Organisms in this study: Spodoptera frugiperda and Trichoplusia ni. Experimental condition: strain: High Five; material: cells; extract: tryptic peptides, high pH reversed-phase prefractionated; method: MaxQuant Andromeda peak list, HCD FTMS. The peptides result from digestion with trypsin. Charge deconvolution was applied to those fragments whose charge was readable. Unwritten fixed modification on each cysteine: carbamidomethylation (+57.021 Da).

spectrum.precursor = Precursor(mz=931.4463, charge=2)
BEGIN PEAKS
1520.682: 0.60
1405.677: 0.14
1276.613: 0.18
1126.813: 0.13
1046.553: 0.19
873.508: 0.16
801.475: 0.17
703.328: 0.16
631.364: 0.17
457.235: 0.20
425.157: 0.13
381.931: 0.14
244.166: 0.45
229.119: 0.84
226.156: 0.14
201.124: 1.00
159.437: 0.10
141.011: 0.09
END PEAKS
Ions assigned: {"244.166": "y2", "631.364": "y5", "801.475": "y7", "1046.553": "y10", "1276.613": "y12", "1405.677": "y13", "703.328": "y13++", "1520.682": "y14", "229.119": "b2", "457.235": "b4", "226.156": "y2-H2O", "201.124": "a2"}
Rank 1: DIIDEDDSSAGLQMKPK (prob. 85%); else DIIDEDDSSGALQMKPK (prob. 15%)
Modifications: none | Calculated monoisotopic mass: 1860.8775 Da | Matched intensity: 85% | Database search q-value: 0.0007 | Species: Trichoplusia ni | Neutral mass: 1860.878 Da